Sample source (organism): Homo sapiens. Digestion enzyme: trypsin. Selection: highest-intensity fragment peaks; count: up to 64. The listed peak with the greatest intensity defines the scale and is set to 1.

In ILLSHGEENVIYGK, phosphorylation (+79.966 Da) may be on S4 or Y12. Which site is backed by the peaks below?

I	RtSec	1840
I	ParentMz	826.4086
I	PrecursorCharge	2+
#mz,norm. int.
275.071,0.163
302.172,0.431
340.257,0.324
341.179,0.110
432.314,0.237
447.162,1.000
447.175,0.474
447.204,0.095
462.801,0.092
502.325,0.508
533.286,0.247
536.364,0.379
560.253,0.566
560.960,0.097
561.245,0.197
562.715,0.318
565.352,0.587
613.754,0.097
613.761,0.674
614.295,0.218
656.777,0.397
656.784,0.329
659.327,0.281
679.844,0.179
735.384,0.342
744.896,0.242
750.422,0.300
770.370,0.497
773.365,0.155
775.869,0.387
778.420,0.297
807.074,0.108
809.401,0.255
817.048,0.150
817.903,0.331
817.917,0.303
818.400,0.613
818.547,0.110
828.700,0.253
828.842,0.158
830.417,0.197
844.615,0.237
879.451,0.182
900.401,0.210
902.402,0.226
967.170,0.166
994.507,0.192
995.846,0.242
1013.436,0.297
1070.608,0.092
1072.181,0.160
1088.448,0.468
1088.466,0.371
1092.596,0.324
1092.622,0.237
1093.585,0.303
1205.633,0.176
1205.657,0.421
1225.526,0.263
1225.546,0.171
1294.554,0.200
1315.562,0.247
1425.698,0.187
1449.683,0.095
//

Y12 fits y3 at 447.162, y4 at 560.253 and b11 at 1205.657; the alternative, S4, fails to. The peptide is ILLSHGEENVIY[+79.9663]GK, with the modification on Y12.

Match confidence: 99%
Ion assignments: 340.257 = b3, 447.162 = y3, 560.253 = y4, 656.784 = y11^2, 659.327 = y5, 750.422 = b7, 773.365 = y6, 817.903 = parent-NH3^2, 818.400 = parent-NH3^2 13C, 879.451 = b8, 902.402 = y7, 1013.436 = y8-H2O, 1088.466 = y9, 1205.657 = b11, 1225.526 = y10, 1294.554 = y11-H2O